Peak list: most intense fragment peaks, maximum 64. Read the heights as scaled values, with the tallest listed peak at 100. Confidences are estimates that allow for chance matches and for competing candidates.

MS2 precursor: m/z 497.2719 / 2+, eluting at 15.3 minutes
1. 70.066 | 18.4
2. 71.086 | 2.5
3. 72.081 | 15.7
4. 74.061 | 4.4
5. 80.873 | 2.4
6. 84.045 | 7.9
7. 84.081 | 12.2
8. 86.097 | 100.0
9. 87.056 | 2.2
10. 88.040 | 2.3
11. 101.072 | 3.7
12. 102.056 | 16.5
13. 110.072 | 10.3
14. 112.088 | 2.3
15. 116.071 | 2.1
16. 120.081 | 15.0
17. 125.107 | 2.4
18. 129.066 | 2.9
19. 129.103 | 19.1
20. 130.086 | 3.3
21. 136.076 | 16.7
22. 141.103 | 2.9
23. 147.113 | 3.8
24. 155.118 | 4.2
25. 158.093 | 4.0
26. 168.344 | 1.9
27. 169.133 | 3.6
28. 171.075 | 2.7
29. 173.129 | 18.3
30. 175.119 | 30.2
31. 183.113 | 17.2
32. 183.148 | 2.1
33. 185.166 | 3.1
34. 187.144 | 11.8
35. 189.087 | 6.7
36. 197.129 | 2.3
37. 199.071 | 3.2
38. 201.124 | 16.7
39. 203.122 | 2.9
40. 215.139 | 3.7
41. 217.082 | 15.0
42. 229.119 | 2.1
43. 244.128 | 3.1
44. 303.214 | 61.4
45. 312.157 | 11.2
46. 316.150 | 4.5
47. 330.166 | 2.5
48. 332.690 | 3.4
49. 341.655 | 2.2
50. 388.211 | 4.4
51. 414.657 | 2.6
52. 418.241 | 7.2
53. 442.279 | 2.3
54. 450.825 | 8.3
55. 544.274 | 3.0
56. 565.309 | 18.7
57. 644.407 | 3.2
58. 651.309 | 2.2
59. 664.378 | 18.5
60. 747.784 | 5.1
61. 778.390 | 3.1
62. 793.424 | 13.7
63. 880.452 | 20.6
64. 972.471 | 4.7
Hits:
- LSEVFDKR, 0.99
Calculated monoisotopic mass: 992.5291 Da
Precursor mass error: +0.2 ppm
Explained intensity: 73%
Cleavages seen: 7 of 7
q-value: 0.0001
Source protein: F-box protein DAS1 (DAS1, P47005)
Observed mass: 992.529 Da
Order taken from the database: none
Peak assignments: 175.119 (y1+) | 303.214 (y2+) | 418.241 (y3+) | 565.309 (y4+) | 664.378 (y5+) | 332.690 (y5++) | 793.424 (y6+) | 880.452 (y7+) | 201.124 (b2+) | 330.166 (b3+) | 158.093 (y1-NH3+) | 388.211 (y6-H2O++) | 183.113 (b2-H2O+) | 312.157 (b3-H2O+) | 173.129 (a2+) | 189.087 (internal SE-CO) | 199.071 (internal SE-H2O) | 217.082 (internal SE) | 229.119 (internal EV) | 244.128 (internal DK) | 316.150 (internal SEV) | 72.081 (imm(V)) | 84.045 (imm(E-H2O)) | 84.081 (imm(K-NH3)) | 86.097 (imm(L/I)) | 88.040 (imm(D)) | 102.056 (imm(E)) | 112.088 (imm(R-NH3)) | 120.081 (imm(F))

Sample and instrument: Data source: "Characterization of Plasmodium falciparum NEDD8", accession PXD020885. Sample origin: Saccharomyces cerevisiae. Digestion was done with trypsin. Mass spectrometer: Q Exactive HF. Fragmentation method: HCD.